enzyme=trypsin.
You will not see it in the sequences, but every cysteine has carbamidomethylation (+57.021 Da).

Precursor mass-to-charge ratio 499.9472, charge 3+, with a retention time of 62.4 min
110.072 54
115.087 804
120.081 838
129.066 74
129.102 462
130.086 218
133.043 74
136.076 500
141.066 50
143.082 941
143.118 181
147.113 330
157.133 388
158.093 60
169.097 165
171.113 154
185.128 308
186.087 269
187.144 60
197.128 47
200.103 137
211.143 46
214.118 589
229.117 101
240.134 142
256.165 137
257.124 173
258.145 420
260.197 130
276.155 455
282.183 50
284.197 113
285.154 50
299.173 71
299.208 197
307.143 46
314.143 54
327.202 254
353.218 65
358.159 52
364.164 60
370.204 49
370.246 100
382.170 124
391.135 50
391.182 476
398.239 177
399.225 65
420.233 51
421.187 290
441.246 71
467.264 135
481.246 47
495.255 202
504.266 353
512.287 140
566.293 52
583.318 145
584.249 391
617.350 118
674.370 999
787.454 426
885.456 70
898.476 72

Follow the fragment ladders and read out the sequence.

The precursor has m/z 499.9472 and charge 3+, which gives a neutral mass of 1496.820 Da.

y ladder, read from the C-terminal end, beginning with water plus a proton (19.018):
y1 147.113: +128.095 = K
y2 276.155: +129.042 = E
y3 391.182: +115.027 = D
y4 504.266: +113.084 = L/I
y5 617.350: +113.084 = L/I
y6 674.370: +57.020 = G
y7 787.454: +113.084 = L/I
The whole peptide (MH+) lies 710.37 above the last y ion, matching a stretch of undetermined residues

Stepping through the b ions from the N-terminus, beginning from a proton (1.007):
b2 143.082: +142.075 = tentatively A + A
b3 214.118: +71.036 = A
b4 327.202: +113.084 = L/I
b5 398.239: +71.037 = A
b6 512.287: +114.048 = N
b7 583.318: +71.031 = A

Across the two ladders, b 583.318 to the complement of y 787.454: 128.06 = Q

Together the steps give [142.075]ALANAQLGLLDEK, with each open stretch written as its mass. L is written for L/I.

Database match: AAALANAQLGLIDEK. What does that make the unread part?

142.075 Da is AA, whose residues add up to 142.074.
Its calculated mass is 1496.820 Da, and the precursor gives 1496.820.

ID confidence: 0.99
Peak assignments: a2+ 115.087; y1-H2O+ 129.102; y1-NH3+ 130.086; b2+ 143.082; int(LG-CO) 143.118; y1+ 147.113; int(AL-CO) 157.133; int(AN-CO) 158.093; int(LG) 171.113; int(AL) 185.128; int(AN) 186.087; int(AQ) 200.103; b3+ 214.118; int(ID) 229.117; int(AAL) 256.165; int(ANA) 257.124; y2-H2O+ 258.145; y2+ 276.155; int(LGL) 284.197; int(LAN) 299.173; a4+ 299.208; int(NAQ) 314.143; b4+ 327.202; int(IDE) 358.159; a5+ 370.246; y3+ 391.182; b5+ 398.239; int(GLID) 399.225; b6-NH3+ 495.255; y4+ 504.266; b6+ 512.287; b7-NH3+ 566.293; b7+ 583.318; y5+ 617.350; y6+ 674.370; y7+ 787.454